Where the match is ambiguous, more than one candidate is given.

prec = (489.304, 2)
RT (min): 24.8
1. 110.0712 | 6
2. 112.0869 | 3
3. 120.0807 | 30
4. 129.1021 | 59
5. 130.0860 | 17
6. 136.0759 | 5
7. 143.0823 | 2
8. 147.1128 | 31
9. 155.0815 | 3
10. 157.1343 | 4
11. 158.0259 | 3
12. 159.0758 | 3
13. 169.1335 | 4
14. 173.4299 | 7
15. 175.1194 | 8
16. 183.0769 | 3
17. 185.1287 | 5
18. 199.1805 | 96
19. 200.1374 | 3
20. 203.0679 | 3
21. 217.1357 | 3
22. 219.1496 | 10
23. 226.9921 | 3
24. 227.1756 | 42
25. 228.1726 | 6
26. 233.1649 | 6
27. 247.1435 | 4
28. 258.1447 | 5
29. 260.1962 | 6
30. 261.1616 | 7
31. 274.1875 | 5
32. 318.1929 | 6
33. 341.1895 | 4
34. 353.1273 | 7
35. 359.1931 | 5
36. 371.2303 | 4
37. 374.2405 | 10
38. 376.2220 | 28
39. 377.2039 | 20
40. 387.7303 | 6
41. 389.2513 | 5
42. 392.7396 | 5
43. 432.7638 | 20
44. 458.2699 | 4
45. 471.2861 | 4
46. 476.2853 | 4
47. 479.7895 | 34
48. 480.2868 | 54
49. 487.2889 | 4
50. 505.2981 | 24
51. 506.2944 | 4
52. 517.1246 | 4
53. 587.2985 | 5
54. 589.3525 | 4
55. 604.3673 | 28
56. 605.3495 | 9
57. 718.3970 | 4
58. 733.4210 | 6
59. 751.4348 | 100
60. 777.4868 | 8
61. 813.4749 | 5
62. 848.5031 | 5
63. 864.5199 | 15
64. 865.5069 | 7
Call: LLFVKTEK
Estimated confidence: almost certain, 99%
Molecular formula: C47H80N10O12; Intensity explained: 68%; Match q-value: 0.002; Taxon: Homo sapiens; Precursor neutral mass: 976.593 Da; Residues the ladder does not order: T6-E7
Labelled peaks: [(147.1128, "y1"), (377.2039, "y3"), (505.2981, "y4"), (604.3673, "y5"), (751.4348, "y6"), (376.2220, "y6++"), (864.5199, "y7"), (432.7638, "y7++"), (227.1756, "b2"), (374.2405, "b3"), (129.1021, "y1-H2O"), (130.0860, "y1-NH3"), (258.1447, "y2-H2O"), (359.1931, "y3-H2O"), (487.2889, "y4-H2O"), (733.4210, "y6-H2O"), (199.1805, "a2"), (219.1496, "internal-FV-CO"), (228.1726, "internal-VK"), (233.1649, "internal-LF-CO"), (247.1435, "internal-FV"), (261.1616, "internal-LF"), (476.2853, "internal-FVKT"), (120.0807, "imm(F)")]

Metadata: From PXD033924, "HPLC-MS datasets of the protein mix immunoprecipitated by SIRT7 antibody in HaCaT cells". The sample analysed here came from Homo sapiens. Sample details: strain: HaCaT; material: keratinocyte cell lysate; medium: DMEM with 10% fetal bovine serum. The peptides result from digestion with trypsin. Instrument: Orbitrap Fusion; fragmentation: HCD.